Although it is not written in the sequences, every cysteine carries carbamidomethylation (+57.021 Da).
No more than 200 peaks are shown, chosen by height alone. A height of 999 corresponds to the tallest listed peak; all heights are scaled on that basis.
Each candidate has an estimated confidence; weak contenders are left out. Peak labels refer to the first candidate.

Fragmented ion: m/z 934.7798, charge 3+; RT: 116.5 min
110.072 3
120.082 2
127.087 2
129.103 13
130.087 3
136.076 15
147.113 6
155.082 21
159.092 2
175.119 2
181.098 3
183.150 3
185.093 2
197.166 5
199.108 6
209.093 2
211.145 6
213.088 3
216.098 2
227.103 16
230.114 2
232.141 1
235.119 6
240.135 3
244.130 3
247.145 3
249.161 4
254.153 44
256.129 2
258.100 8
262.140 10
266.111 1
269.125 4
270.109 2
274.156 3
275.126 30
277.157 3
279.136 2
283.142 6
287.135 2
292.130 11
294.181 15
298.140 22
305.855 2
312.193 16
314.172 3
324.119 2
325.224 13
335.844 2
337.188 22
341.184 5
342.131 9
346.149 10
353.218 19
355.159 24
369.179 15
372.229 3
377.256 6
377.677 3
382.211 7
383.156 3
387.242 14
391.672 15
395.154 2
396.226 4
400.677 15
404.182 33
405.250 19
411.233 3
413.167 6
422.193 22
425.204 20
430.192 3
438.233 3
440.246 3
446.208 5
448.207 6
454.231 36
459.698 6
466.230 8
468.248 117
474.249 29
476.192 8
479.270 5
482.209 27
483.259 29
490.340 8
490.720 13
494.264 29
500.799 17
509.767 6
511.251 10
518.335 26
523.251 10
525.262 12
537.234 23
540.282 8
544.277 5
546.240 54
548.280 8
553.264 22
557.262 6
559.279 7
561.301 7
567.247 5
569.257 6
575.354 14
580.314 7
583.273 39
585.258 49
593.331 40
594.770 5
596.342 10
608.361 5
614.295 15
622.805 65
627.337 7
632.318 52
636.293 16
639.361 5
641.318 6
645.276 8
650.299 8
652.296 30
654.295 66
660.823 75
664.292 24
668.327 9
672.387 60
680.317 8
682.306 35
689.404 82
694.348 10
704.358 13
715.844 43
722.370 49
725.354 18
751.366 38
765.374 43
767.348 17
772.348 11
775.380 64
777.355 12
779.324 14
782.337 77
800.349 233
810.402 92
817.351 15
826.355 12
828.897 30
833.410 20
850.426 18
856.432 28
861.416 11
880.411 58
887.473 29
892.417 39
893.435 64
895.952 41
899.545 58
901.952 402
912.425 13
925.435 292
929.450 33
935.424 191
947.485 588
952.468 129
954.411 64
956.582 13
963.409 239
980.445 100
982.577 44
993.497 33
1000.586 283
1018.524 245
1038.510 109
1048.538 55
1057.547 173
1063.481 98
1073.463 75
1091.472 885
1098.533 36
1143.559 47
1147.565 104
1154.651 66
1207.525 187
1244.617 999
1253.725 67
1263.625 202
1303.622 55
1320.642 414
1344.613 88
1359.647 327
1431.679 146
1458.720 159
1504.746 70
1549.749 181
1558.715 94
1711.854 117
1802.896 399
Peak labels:
y1 +K	147.113
y2 +F	294.181
y4 +EA	494.264
y5 +V	593.331
y6 +E	722.370
y7 +Q	850.426
y8 +P	947.485
y8++	474.249
y9 +A	1018.524
y9++	509.767
y10 +E	1147.565
y11 +P	1244.617
y12 +D	1359.647
y13 +V	1458.720
y16 +PGV	1711.854
y16++	856.432
b2 +HH	275.126
b3 +F	422.193
b4 +Y	585.258
b6 +SQ	800.349
b6++	400.677
b7 +Y	963.409
b7++	482.209
b8 +Q	1091.472
b8++	546.240
b9++ +P	594.770
b11 +GV	1344.613
b13 +VD	1558.715
y1-H2O	129.103
y1-NH3	130.087
y2-NH3	277.157
y6-H2O	704.358
y7-NH3	833.410
y11-NH3++	614.295
b3-H2O	404.182
b4-H2O	567.247
b6-H2O	782.337
b6-H2O++	391.672
b8-H2O	1073.463
b8-H2O++	537.234
b11-NH3++	664.292
a4	557.262
a8	1063.481
int(PG-CO)	127.087
int(PG)	155.082
int(DP-CO)	185.093
int(PE-CO)	199.108
int(PE-H2O)	209.093
int(DP)	213.088
int(SQ)	216.098
int(PE)	227.103
int(PGV)	254.153
int(QPG)	283.142
int(QY)	292.130
int(PEA)	298.140
int(VVD)	314.172
int(DPE-H2O)	324.119
int(DPE)	342.131
int(PGVV)	353.218
int(PQE)	355.159
int(QPGV)	382.211
int(DPEA)	413.167
int(PQEV)	454.231
int(PGVVD)	468.248
int(PEAPQ)	523.251
int(PQEVE)	583.273
int(PEAPQE)	652.296
H immonium	110.072
F immonium	120.082
Y immonium	136.076
Proposed peptide: HHFYSQYQPGVVDPEAPQEVEAFK - 0.99
Precursor error: +3.2 ppm; Share of listed intensity explained: 49%; Neutral mass: 2801.318 Da

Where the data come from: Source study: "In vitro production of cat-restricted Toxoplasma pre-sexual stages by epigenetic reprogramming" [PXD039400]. The study's record names Homo sapiens and Toxoplasma gondii RH. Digestion protease: trypsin. MS used: Q Exactive HF.